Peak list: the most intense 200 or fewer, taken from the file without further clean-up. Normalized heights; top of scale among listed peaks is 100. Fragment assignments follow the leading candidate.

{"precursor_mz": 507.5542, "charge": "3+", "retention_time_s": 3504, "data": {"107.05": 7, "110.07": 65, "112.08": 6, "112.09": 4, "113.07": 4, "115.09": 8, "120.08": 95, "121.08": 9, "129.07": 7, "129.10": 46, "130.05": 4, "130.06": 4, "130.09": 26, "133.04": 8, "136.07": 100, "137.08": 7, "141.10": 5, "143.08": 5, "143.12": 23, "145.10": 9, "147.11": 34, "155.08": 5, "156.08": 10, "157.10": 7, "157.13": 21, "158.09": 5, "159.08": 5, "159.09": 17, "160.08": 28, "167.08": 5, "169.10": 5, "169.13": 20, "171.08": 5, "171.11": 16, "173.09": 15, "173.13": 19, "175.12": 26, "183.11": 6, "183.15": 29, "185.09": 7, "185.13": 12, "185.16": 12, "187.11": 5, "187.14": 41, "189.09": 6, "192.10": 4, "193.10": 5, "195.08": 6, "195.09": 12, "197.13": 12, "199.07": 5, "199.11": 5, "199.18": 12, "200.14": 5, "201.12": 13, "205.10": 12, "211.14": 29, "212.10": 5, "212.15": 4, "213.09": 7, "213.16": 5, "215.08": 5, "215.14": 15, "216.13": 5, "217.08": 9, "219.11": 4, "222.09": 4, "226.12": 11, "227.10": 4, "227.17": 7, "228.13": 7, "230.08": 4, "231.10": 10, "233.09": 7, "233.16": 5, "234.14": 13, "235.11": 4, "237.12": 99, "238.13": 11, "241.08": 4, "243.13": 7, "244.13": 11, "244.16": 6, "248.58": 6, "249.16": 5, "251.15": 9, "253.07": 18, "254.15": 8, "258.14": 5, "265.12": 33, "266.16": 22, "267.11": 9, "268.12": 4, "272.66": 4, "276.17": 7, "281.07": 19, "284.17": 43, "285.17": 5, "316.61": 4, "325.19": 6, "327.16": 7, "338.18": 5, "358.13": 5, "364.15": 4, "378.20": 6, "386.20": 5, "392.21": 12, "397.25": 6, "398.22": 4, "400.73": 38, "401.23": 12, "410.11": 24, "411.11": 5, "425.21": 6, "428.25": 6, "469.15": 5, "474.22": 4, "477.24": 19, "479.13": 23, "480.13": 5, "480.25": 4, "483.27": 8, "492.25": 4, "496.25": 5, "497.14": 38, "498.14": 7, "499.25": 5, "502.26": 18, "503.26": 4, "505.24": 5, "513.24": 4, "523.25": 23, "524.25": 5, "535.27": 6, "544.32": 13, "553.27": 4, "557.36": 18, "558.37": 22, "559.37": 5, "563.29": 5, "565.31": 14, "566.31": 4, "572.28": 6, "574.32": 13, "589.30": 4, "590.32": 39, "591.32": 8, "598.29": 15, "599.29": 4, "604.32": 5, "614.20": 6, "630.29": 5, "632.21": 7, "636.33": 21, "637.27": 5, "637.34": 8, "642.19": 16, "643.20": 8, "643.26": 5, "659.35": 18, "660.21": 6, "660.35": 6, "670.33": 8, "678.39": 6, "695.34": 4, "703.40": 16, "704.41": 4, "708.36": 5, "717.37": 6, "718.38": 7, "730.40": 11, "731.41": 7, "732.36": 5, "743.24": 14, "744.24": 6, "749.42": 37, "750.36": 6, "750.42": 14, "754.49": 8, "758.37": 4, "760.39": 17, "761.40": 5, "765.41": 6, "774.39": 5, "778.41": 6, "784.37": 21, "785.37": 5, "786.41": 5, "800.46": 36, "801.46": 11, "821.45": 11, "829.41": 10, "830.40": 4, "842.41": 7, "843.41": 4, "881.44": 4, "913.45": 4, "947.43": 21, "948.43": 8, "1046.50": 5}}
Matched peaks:
imm Y	136.07
imm F	120.08
imm H	110.07
y1-18	129.10
y2	284.17
b4	497.14
y1	147.11
y1-17	130.09
b3	410.11
b4-18	479.13
y2-18	266.16
b2	281.07
a2	253.07
y5	659.35
y6	760.39
b5-18	642.19
b6-18	743.24
y4	544.32
imm F iso1	121.08
b5-18 iso1	643.20
b4 iso1	498.14
a5	632.21
imm Y iso1	137.08
y5 iso1	660.35
y3	397.25
b6-18 iso1	744.24
b5	660.21
a4	469.15
b3 iso1	411.11
y6 iso1	761.40
b4-18 iso1	480.13
y2 iso1	285.17
DFIH internal	513.24
y4^2	272.66
FIH internal	398.22
TDF internal	364.15
Peptide call: C[+39.9949]HESYTTDFIHK (moderate)
Neutral mass: 1519.641 Da

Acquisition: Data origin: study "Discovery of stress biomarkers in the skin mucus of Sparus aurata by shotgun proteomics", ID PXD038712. Sampled organism(s): Sparus aurata. Sample details: material: skin mucus; treatment: hypoxia. Cleavage enzyme: trypsin. Instrument: Q Exactive.